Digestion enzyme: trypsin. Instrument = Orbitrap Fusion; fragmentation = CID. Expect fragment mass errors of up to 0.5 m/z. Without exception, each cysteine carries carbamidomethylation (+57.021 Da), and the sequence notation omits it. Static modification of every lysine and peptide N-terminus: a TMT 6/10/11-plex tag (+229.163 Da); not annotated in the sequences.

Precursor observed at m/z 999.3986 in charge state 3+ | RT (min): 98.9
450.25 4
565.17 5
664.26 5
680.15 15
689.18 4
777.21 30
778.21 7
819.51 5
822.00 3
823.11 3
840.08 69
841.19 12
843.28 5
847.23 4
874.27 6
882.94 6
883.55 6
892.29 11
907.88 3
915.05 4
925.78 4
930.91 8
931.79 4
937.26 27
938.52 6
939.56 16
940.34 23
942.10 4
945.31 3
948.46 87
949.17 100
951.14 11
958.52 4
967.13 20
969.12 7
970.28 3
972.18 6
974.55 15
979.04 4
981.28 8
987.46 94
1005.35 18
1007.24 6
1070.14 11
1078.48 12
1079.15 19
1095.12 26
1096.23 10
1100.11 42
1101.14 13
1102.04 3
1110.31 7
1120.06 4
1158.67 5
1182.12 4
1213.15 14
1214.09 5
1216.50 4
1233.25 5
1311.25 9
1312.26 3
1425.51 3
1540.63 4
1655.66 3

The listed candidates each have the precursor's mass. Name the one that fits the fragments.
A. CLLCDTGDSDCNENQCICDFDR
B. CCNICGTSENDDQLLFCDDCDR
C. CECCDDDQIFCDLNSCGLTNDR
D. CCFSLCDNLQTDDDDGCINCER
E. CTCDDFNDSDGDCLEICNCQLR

It is B, CCNICGTSENDDQLLFCDDCDR.

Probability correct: 99%
Ions assigned: 565.17 [y4], 664.26 [b3], 680.15 [y5], 777.21 [b4], 778.21 [b4 13C], 822.00 [y6-H2O], 823.11 [y6-NH3], 840.08 [y6], 841.19 [y6 13C], 843.28 [y13(2+)], 892.29 [b13(2+)], 907.88 [y14(2+)], 937.26 [b5], 940.34 [b14-H2O(2+) or b14-NH3(2+)], 949.17 [b14(2+)], 951.14 [y15(2+)], 969.12 [y7-H2O], 970.28 [y7-H2O 13C], 987.46 [y7], 1005.35 [b15(2+)], 1070.14 [b16-H2O(2+)], 1079.15 [b16(2+)], 1095.12 [b7], 1096.23 [b7 13C], 1100.11 [y8], 1101.14 [y8 13C], 1110.31 [y18(2+)], 1213.15 [y9], 1214.09 [y9 13C], 1216.50 [b18(2+)], 1311.25 [b9], 1312.26 [b9 13C], 1425.51 [b10], 1540.63 [b11], 1655.66 [b12]